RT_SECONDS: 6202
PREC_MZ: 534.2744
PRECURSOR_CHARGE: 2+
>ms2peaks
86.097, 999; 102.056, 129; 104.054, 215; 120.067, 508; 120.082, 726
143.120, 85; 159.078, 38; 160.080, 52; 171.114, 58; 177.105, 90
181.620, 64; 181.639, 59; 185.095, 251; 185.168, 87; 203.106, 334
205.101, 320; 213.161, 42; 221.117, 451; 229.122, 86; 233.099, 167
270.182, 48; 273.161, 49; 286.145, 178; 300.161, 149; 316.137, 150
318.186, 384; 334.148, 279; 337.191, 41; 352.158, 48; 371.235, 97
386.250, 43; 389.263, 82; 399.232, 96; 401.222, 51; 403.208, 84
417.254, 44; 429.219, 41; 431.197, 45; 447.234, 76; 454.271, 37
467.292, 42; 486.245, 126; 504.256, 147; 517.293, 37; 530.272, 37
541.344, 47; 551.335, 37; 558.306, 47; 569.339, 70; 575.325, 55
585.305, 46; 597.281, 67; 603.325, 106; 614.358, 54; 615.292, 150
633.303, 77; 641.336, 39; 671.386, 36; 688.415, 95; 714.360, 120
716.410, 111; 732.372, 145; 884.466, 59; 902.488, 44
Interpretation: FGIVEGLMTT, probability 99%
Modified residues: none
Theoretical neutral mass: 1066.5369 Da
Backbone bonds with an ion: 7 of 9
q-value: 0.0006
Observed mass: 1066.534 Da
Specificity: one end was not made by the enzyme
Identified fragments: 86.097 imm(L/I); 120.082 imm(F); 120.067 y1+; 221.117 y2+; 318.186 b3+; 203.106 y2-H2O+; 205.101 b2+; 334.148 y3-H2O+; 104.054 imm(M); 286.145 internal-VEG; 233.099 internal-MT; 300.161 internal-EGL; 504.256 y5-H2O+; 732.372 y7-H2O+; 102.056 y1-H2O+; 716.410 b7+; 603.325 b6+; 399.232 internal-GIVE; 688.415 a7+; 177.105 a2+; 185.168 internal-IV-CO; 229.122 internal-VE; 143.120 internal-GI-CO; 403.208 internal-GLMT; 389.263 a4+; 633.303 y6-H2O+; 447.234 y4-H2O+; 171.114 internal-GI; 575.325 a6+; 352.158 y3+; 585.305 b6-H2O+; 902.488 y9-H2O+; 417.254 b4+; 213.161 internal-IV

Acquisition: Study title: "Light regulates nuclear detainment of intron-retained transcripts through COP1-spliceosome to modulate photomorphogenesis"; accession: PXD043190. Origin (species): Arabidopsis thaliana. Sample details: genotype: DCS2 overexpression (YFP tag); treatment: immunoprecipitation bait DCS2 (YFP tag). The proteins underwent trypsin digestion. Instrument = Orbitrap Fusion; fragmentation = HCD.